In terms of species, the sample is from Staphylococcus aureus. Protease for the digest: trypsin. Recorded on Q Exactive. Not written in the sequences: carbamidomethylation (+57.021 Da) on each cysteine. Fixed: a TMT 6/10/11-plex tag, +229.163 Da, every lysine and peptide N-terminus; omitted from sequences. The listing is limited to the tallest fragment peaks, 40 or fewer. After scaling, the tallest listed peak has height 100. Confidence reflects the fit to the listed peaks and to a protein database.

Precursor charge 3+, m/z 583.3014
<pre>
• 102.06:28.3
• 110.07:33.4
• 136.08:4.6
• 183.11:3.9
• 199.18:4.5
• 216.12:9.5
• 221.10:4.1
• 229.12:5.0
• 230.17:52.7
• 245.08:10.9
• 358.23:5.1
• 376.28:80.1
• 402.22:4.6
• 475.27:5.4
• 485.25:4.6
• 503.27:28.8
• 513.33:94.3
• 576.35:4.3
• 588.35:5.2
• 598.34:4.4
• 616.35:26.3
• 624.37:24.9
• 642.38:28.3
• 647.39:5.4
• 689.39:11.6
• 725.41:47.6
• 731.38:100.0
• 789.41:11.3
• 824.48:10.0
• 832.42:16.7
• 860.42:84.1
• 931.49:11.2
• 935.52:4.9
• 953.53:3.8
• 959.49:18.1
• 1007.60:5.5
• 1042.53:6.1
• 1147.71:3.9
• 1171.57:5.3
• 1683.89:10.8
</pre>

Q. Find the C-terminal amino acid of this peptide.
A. K = lysine.

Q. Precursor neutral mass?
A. 1746.882 Da [(m/z − 1.00728) × 3].

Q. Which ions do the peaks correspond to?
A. 376.28 y1+ +K, 513.33 y2+ +H, 642.38 y3+ +E, 789.41 y4+ +M(+15.99), 402.22 b2+ +DG, 503.27 b3+ +T, 616.35 b4+ +L, 731.38 b5+ +D, 860.42 b6+ +E, 959.49 b7+ +V, 624.37 y3-H2O+, 725.41 y4-CH4SO+, 824.48 y5-CH4SO+, 953.53 y6-CH4SO+, 485.25 b3-H2O+, 598.34 b4-H2O+, 1042.53 b8-CH4SO+, 1171.57 b9-CH4SO+, 475.27 a3+, 588.35 a4+, 832.42 a6+, 931.49 a7+, 229.12 internal-LD, 245.08 internal-DE, 102.06 imm E, 110.07 imm H, 230.17 tag ion

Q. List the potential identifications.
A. DGTLDEVM(+15.99)EHK (confidence 99%)

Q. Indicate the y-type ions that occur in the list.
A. y1, y2, y3 and y4.

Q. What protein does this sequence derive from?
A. Zinc ABC transporter substrate-binding protein (CNH36_13450, A0AAU8X114), residues 371 to 381; the same sequence is also encoded elsewhere (other genes: 5).

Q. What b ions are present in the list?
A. b2, b3, b4, b5, b6 and b7.

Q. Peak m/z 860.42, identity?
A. m/z 860.42: b6+, the first 6 residues (DGTLDE), charge 1+.